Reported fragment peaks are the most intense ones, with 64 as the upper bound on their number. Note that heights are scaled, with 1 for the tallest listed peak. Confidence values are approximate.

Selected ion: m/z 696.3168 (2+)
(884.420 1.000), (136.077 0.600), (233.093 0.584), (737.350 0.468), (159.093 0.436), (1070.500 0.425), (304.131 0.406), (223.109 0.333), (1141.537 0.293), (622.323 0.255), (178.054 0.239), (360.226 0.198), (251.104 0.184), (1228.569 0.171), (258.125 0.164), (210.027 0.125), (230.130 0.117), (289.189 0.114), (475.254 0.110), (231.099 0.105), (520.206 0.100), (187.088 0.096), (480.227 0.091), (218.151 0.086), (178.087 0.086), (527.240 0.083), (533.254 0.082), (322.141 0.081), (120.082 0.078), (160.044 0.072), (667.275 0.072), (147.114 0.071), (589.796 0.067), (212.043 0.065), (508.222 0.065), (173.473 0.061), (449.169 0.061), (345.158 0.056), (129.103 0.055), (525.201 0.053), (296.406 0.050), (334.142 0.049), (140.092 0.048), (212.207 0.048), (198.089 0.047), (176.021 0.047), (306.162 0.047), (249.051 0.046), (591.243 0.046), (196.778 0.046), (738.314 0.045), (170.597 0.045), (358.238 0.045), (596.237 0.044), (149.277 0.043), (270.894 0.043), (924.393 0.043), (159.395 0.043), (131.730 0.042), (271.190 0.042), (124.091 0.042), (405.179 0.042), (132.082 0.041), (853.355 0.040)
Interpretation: YSAWFDFDAAAK [very high]
Modifications: none; Formula: C67H86N14O19; Calculated monoisotopic mass: 1390.6194 Da; Matched intensity: 76%; Source protein: Putative ribokinase RbsK (rbsK, Q1PYW4); Residues: 123-134; Species: Kuenenia stuttgartiensis; Neutral mass: 1390.619 Da; Order not fixed by the main ion series: none
Peak labels:
- 147.114: y1
- 218.151: y2
- 289.189: y3
- 360.226: y4
- 475.254: y5
- 622.323: y6
- 737.350: y7
- 884.420: y8
- 1070.500: y9
- 1141.537: y10
- 1228.569: y11
- 251.104: b2
- 322.141: b3
- 508.222: b4
- 129.103: y1-H2O
- 527.240: y9-NH3^2+
- 233.093: b2-H2O
- 304.131: b3-H2O
- 223.109: a2
- 480.227: a4
- 230.130: int(AW-CO)
- 258.125: int(AW)
- 334.142: int(FDA)
- 345.158: int(SAW)
- 405.179: int(FDAA)
- 449.169: int(DFDA)
- 525.201: int(FDFD)
- 120.082: F immonium
- 136.077: Y immonium
- 159.093: W immonium

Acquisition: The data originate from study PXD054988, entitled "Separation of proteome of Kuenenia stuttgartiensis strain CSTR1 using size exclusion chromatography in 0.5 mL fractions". Biological source: Candidatus Kuenenia stuttgartensis. French press lysis, SEC (Superdex 200, 100 mM ammonium bicarbonate), GAPDH internal standard, DTT/IAA, trypsin digestion, C18 desalting, nano-LC-MS/MS on Orbitrap Fusion, 60 min gradient. Conditions of this sample: run type: fraction series; strain: CSTR1; material: cell extract; extract: size exclusion fraction F18 (0.5 mL); fraction: F18. Digestion enzyme: trypsin. Instrument: Orbitrap Fusion, HCD.